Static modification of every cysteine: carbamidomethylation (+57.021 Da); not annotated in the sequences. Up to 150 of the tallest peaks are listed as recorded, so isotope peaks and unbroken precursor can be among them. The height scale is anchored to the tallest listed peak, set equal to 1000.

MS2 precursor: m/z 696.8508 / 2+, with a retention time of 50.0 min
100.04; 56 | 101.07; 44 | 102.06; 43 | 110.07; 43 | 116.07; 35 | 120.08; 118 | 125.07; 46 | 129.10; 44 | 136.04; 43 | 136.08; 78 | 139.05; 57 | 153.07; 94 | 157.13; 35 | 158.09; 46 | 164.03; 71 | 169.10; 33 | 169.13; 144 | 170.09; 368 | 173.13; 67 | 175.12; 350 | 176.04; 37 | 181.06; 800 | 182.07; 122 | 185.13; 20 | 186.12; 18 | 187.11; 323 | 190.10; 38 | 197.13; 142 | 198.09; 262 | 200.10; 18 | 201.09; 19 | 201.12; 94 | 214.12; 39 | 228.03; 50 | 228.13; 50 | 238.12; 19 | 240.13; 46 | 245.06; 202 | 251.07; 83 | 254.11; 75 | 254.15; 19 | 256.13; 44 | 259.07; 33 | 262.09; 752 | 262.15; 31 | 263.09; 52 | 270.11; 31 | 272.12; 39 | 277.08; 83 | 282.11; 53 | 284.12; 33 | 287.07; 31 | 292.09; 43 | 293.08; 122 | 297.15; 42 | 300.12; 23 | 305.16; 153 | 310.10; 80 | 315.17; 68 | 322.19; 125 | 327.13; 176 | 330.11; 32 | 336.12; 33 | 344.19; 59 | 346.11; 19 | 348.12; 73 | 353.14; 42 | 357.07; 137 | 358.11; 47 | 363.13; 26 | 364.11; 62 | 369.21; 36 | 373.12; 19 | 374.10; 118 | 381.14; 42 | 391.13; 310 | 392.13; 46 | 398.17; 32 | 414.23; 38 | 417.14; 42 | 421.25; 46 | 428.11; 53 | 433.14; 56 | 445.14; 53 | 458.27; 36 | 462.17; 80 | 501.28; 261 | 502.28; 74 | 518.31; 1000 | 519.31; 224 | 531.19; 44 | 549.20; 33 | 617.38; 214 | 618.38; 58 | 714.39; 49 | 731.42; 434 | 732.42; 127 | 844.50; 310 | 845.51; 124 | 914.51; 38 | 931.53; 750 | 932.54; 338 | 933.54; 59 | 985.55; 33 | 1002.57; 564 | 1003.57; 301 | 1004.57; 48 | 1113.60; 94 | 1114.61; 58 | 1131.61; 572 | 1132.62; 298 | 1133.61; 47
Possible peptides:
1. NM(+15.99)EASLNVPVFR (99%)
Molecular formula: C60H97N17O19S
Calculated monoisotopic mass: 1391.6867 Da
Precursor error: +0.2 ppm
Explained intensity: 73%
Bond coverage: 10 of 11
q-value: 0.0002
Organism: Synechococcus elongatus
Observed mass: 1391.687 Da
Fragment matches:
m/z 518.31: y4
m/z 262.09: b2
m/z 931.53: y8
m/z 1131.61: y10
m/z 1002.57: y9
m/z 731.42: y6
m/z 175.12: y1
m/z 932.54: y8 M+1
m/z 844.50: y7
m/z 391.13: b3
m/z 1003.57: y9 M+1
m/z 1132.62: y10 M+1
m/z 198.09: b2-64
m/z 501.28: y4-17
m/z 519.31: y4 M+1
m/z 617.38: y5
m/z 245.06: b2-17
m/z 327.13: b3-64
m/z 305.16: y2-17
m/z 169.13: int(VP-28)
m/z 197.13: int(VP)
m/z 732.42: y6 M+1
m/z 322.19: y2
m/z 845.51: y7 M+1
m/z 120.08: F immonium
m/z 374.10: b3-17
m/z 1113.60: y10-18
m/z 201.12: int(SL)
m/z 277.08: int(M(+15.99)E)
m/z 462.17: b4
m/z 502.28: y4-17 M+1
m/z 348.12: int(M(+15.99)EA)
m/z 315.17: int(SLN)
m/z 173.13: int(SL-28)
m/z 344.19: int(PVF)
m/z 933.54: y8 M+2
m/z 618.38: y5 M+1
m/z 1114.61: y10-18 M+1
m/z 445.14: b4-17
m/z 263.09: b2 M+1
m/z 228.13: int(LN)
m/z 714.39: y6-17
m/z 1004.57: y9 M+2
m/z 1133.61: y10 M+2
m/z 421.25: y3
m/z 392.13: b3 M+1
m/z 158.09: y1-17
m/z 531.19: b5-18
m/z 102.06: E immonium
m/z 297.15: int(SLN-18)
m/z 214.12: int(NV)
m/z 914.51: y8-17
m/z 414.23: int(SLNV)
m/z 549.20: b5
m/z 985.55: y9-17
m/z 259.07: int(M(+15.99)E-18)
m/z 398.17: b4-64
m/z 330.11: int(M(+15.99)EA-18)
m/z 363.13: a3
m/z 373.12: b3-18
m/z 201.09: int(EA)
m/z 186.12: int(NV-28)

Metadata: Source organism: Synechococcus elongatus PCC 7942 = FACHB-805. Digestion protease: trypsin. Tandem mass spectra were obtained on Q Exactive.